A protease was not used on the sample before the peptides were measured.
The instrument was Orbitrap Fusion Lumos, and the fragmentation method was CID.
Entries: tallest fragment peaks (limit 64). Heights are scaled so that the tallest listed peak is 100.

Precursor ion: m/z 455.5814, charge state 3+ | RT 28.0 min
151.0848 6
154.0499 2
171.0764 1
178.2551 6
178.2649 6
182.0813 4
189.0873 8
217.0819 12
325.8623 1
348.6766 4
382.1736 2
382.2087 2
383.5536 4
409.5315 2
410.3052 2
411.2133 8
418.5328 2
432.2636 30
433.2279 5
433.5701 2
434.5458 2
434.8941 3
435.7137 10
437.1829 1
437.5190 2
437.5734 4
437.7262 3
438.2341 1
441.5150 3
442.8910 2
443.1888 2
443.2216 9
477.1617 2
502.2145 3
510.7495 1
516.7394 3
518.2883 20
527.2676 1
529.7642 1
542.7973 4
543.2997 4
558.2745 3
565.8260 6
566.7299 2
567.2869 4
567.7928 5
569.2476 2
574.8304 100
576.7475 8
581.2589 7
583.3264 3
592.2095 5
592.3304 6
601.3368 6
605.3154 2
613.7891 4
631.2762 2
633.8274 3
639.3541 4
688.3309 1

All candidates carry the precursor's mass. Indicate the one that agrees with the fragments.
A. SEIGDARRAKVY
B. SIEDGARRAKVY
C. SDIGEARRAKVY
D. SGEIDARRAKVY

A (SEIGDARRAKVY). Count of matched b and y ions: 9 for A, 7 for B, 6 for C and 6 for D.

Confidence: 0.99
Peak identities: 574.83 y10++, 432.26 y7++, 518.29 y9++, 217.08 b2, 189.09 a2, 592.33 b11++, 565.83 y10-H2O++, 182.08 y1, 639.35 y11++, 543.30 b10++ isotope, 542.80 b10++, 383.55 y10+++, 583.33 b11-H2O++, 502.21 b5